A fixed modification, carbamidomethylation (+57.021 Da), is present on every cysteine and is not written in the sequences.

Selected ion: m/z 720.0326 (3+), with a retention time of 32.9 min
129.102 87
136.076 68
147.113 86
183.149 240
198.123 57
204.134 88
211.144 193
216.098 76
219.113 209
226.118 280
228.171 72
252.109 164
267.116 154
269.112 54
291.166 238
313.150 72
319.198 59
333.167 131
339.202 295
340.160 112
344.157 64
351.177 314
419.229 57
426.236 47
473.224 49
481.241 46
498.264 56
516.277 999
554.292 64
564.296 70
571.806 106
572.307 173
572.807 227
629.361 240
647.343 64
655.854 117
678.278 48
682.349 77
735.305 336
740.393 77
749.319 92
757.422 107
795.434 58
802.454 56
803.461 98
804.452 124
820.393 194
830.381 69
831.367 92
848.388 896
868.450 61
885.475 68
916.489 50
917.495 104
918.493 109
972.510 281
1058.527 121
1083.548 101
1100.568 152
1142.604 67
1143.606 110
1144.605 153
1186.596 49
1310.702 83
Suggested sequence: HNVPDDGLPLQSQQLPQSGK
Probability: 99%
Modifications: none
Formula: C92H148N28O32
Backbone bonds with an ion: 16 of 19
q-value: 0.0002
Protein match: Tuftelin-interacting protein 11 (TFIP11, Q9UBB9)
Protein positions: 289-308
Observed mass: 2157.076 Da
Interpreted peaks: y1+ at 147.113; y2+ at 204.134; y3+ at 291.166; y4+ at 419.229; y5+ at 516.277; y6+ at 629.361; y7+ at 757.422; y8+ at 885.475; y9+ at 972.510; y10+ at 1100.568; y12+ at 1310.702; y12++ at 655.854; b2+ at 252.109; b3+ at 351.177; b6+ at 678.278; b7+ at 735.305; b8+ at 848.388; b9++ at 473.224; b10+ at 1058.527; y1-H2O+ at 129.102; y5-H2O+ at 498.264; y7-NH3+ at 740.393; y8-NH3+ at 868.450; y10-NH3+ at 1083.548; y12-NH3++ at 647.343; b3-H2O+ at 333.167; b8-H2O+ at 830.381; b8-NH3+ at 831.367; a8+ at 820.393; int. LP-CO at 183.149; int. PQ-CO at 198.123; int. LP at 211.144; int. QS at 216.098; int. PQ at 226.118; int. PQS at 313.150; int. PLQ at 339.202; int. QSQ at 344.157; int. PLQS at 426.236; int. PLQSQ at 554.292; int. PLQSQQ at 682.349

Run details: Sample organism: Homo sapiens. The peptides come from proteins digested with trypsin. Acquired on Orbitrap Exploris 480 with HCD.